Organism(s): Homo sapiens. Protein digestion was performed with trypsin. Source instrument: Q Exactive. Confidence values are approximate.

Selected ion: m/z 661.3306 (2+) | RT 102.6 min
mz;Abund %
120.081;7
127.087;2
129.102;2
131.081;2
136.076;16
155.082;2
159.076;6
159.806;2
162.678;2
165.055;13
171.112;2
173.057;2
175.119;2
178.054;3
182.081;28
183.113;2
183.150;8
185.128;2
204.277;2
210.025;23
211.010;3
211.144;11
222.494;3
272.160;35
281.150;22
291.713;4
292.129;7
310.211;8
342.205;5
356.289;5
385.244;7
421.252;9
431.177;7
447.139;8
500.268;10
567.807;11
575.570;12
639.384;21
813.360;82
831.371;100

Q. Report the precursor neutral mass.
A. 1320.647 Da [(m/z − 1.00728) × 2].

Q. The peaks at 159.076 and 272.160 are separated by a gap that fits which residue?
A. That is a gap of 113.084, so it matches leucine or isoleucine (L/I) (residue mass 113.084).

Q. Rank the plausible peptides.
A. SALLDSDEPLVY, probability 0.99

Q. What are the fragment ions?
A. 182.081 y1; 281.150 y2; 159.076 b2; 272.160 b3; 385.244 b4; 500.268 b5; 831.371 b8; 813.360 b8-H2O; 131.081 a2; 183.150 internal-PL-CO; 185.128 internal-AL; 211.144 internal-PL; 310.211 internal-PLV; 342.205 internal-LLD; 431.177 internal-LDSD; 136.076 imm Y

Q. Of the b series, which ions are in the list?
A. b2, b3, b4, b5 and b8.

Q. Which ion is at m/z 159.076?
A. The annotation at m/z 159.076 is b2, which stands for the first 2 residues (SA), charge 1+.